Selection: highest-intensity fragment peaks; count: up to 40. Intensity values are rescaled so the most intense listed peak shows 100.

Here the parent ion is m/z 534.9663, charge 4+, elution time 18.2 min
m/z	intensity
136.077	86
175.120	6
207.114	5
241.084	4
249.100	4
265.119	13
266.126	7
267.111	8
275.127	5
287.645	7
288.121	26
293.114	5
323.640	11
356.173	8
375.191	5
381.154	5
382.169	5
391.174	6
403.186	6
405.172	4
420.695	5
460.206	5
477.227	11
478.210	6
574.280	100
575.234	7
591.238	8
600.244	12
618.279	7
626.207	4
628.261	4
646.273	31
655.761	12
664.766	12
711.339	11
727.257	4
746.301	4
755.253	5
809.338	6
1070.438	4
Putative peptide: GAHHGN[+0.9840]AYEEDDEHPGMNR
How sure: 0.98
Modifications: deamidation on N6
Molecular formula: C86H121N29O34S
Precursor mass error: +0.4 ppm
Source protein: DnaJ homolog subfamily A member 1 (LOC113500490, A0A7E5W8U8)
Position in protein: 380-398
Precursor neutral mass: 2135.836 Da
Peak assignments:
136.077 → immonium Y
175.120 → y1+
249.100 → int EH-H2O
265.119 → int YE-CO
266.126 → b3+
267.111 → int EH
275.127 → int HH
287.645 → y5++
288.121 → b6++
293.114 → int YE
323.640 → b7++
356.173 → y6++
375.191 → a4+
381.154 → int HGN[+0.9840]A
403.186 → b4+
405.172 → b8++
420.695 → y7++
460.206 → b5+
477.227 → y4+
478.210 → y8++
574.280 → y5+
575.234 → b6+
591.238 → y10-H2O++
600.244 → y10++
618.279 → a7+
628.261 → b7-H2O+
646.273 → b7+
655.761 → y11-H2O++
664.766 → y11++
711.339 → y6+
746.301 → y12++
809.338 → b8+
1070.438 → y9+

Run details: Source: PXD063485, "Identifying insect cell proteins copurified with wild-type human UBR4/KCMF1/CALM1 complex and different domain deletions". The sample was prepared from Trichoplusia ni. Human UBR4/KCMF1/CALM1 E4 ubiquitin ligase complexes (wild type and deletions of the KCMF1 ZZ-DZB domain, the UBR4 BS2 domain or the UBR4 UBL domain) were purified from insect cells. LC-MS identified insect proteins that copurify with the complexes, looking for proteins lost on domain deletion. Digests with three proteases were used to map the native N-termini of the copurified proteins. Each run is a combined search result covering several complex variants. Sample details: strain: High Five cells; material: purified recombinant human UBR4/KCMF1/CALM1 complex with copurified insect proteins; extract: HisTrap affinity and size-exclusion purification. The protease here was trypsin. The instrument in this experiment was Orbitrap Exploris 480; ions were fragmented by HCD.